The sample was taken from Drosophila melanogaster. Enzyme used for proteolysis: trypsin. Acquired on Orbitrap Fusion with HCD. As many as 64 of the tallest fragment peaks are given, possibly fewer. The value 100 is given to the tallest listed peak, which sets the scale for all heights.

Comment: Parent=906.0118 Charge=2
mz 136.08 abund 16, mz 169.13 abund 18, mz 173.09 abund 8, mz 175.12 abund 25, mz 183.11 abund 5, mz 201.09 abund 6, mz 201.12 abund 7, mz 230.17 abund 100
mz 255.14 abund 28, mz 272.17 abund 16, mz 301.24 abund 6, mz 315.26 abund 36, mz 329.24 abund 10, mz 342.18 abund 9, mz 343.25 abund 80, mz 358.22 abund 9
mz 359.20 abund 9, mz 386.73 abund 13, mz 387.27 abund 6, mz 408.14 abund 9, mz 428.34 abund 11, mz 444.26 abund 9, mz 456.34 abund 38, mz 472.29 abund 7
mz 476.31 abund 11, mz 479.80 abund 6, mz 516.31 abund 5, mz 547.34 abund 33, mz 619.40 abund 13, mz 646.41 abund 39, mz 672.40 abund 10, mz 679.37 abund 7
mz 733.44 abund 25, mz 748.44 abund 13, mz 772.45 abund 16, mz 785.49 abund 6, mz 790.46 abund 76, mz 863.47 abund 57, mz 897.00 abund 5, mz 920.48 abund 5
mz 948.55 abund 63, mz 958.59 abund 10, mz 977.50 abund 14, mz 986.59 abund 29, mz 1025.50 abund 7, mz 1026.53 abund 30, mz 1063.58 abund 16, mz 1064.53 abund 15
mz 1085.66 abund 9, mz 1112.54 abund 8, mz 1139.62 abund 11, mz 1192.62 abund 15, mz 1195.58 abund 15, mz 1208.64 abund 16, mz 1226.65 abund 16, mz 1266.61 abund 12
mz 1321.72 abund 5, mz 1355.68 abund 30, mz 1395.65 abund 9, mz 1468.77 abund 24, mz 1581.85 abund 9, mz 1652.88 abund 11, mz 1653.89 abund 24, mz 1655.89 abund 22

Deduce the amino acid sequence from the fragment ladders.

Converting the precursor at m/z 906.0118 (2+) to neutral mass gives 1810.009 Da.

y series (read from the C-terminus; start 19.018, water plus a proton):
y1 175.12: +156.10 = R
y2 272.17: +97.05 = P
y3 359.20: +87.03 = S
y4 472.29: +113.09 = L/I
y6 672.40: +200.11 = a gap that could be L/I + S, or T + V
y7 785.49: +113.09 = L/I
y8 948.55: +163.06 = Y
y9 1063.58: +115.03 = D
y10 1192.62: +129.04 = E
y11 1355.68: +163.06 = Y
y12 1468.77: +113.09 = L/I
Subtract the last y ion from the whole peptide (MH+): 342.25 = L/I with the terminal +229.16

b ladder as read from the N-terminus, with a proton (1.007) as the base:
b1 343.25: +342.24 = L/I with the terminal +229.16
b2 456.34: +113.09 = L/I
b3 619.40: +163.06 = Y
b4 748.44: +129.04 = E
b5 863.47: +115.03 = D
b6 1026.53: +163.06 = Y
b7 1139.62: +113.09 = L/I
b8 1226.65: +87.03 = S

Joining the ladders at b 1226.65 and y 472.29: 113.08 = L/I

The sequence assigned to this spectrum is [TMT6plex]-LIYEDYISILSPR, and its computed mass is 1810.008 Da. Telling L from I takes more than these masses.

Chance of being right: 0.99
Matched peaks:
136.08 → imm Y
175.12 → y1+
183.11 → int. IS-H2O
201.12 → int. IS
230.17 → tag ion
255.14 → y2-NH3+
272.17 → y2+
315.26 → a1+
342.18 → y3-NH3+
343.25 → b1+
359.20 → y3+
408.14 → int. YED
428.34 → a2+
456.34 → b2+
472.29 → y4+
619.40 → b3+
672.40 → y6+
748.44 → b4+
785.49 → y7+
863.47 → b5+
897.00 → p-H2O++
948.55 → y8+
1026.53 → b6+
1063.58 → y9+
1139.62 → b7+
1192.62 → y10+
1208.64 → b8-H2O+
1226.65 → b8+
1321.72 → b9-H2O+
1355.68 → y11+
1468.77 → y12+
Probably mixed in: [TMT6plex]-VFAVSGPVVTAEAM[Oxidation]SGSAMYELVR, charge 3, m/z 906.13; its peaks: y3+ 387.27, b2+ 476.31, y4+ 516.31, b3+ 547.34, b4+ 646.41, y5+ 679.37, b5+ 733.44, b6+ 790.46, b8+ 986.59, y9+ 1025.50, b9+ 1085.66, y10+ 1112.54